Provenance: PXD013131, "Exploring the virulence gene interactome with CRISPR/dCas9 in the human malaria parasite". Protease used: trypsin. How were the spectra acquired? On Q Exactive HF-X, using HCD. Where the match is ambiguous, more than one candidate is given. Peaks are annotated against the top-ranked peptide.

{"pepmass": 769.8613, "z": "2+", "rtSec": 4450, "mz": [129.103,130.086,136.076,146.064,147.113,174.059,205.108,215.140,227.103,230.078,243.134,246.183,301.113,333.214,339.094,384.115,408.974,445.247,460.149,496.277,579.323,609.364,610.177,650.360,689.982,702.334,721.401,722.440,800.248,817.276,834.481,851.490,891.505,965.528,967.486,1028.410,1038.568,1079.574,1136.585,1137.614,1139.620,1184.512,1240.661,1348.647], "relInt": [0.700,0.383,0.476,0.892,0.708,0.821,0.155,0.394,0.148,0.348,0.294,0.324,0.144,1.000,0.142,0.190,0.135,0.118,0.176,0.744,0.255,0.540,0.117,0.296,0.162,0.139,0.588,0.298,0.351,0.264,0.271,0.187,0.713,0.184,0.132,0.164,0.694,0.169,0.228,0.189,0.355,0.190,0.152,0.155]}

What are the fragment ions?
147.113 (y1 +K), 246.183 (y2 +V), 333.214 (y3 +S), 496.277 (y4 +Y), 609.364 (y5 +L), 722.440 (y6 +I), 851.490 (y7 +E), 965.528 (y8 +N), 1079.574 (y9 +N), 1136.585 (y10 +G), 174.059 (b1 +(ac)-M), 460.149 (b4 +DNG), 817.276 (b7 +NNE), 129.103 (y1-H2O), 130.086 (y1-NH3), 1348.647 (y12-NH3), 800.248 (b7-NH3), 146.064 (a1), 215.140 (int(EI-CO)), 230.078 (int(DN)), 243.134 (int(EI)), 136.076 (Y immonium)

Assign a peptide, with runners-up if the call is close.
(ac)-MDNGNNEILYSVK - very high, 99%

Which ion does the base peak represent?
m/z 333.214: y3, the last 3 residues (SVK), charge 1+.

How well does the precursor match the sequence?
The deviation from the calculated m/z of 769.8614 is -0.1 ppm.